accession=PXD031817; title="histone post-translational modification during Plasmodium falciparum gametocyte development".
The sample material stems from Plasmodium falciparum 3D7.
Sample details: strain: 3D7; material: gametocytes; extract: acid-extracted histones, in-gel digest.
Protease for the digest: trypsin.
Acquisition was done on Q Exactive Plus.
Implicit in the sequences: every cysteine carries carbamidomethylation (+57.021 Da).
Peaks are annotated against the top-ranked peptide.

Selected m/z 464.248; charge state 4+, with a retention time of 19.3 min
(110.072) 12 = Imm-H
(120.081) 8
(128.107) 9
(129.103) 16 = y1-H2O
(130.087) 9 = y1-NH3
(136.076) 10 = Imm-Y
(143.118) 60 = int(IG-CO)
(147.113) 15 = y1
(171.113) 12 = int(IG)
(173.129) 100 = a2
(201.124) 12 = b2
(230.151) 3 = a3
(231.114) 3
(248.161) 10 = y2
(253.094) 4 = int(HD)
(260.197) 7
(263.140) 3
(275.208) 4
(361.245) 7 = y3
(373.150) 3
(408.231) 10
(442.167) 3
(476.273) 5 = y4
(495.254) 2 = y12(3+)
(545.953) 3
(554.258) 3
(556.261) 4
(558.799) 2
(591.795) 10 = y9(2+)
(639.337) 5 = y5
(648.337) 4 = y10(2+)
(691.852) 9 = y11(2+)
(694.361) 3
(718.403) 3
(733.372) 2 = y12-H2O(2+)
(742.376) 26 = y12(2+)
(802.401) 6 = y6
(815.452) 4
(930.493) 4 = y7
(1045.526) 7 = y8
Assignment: SIGLTSLHDKYYDLTK
Match probability: 99%
Modified residues: none; Calculated mass: 1852.9571 Da; Bond coverage: 13 of 15; Protein match: Plasmodium RESA N-terminal domain-containing protein (PF3D7_0936600, Q8I2F4); Position in protein: 143-158; Protein's organism: Plasmodium falciparum; Observed mass: 1852.963 Da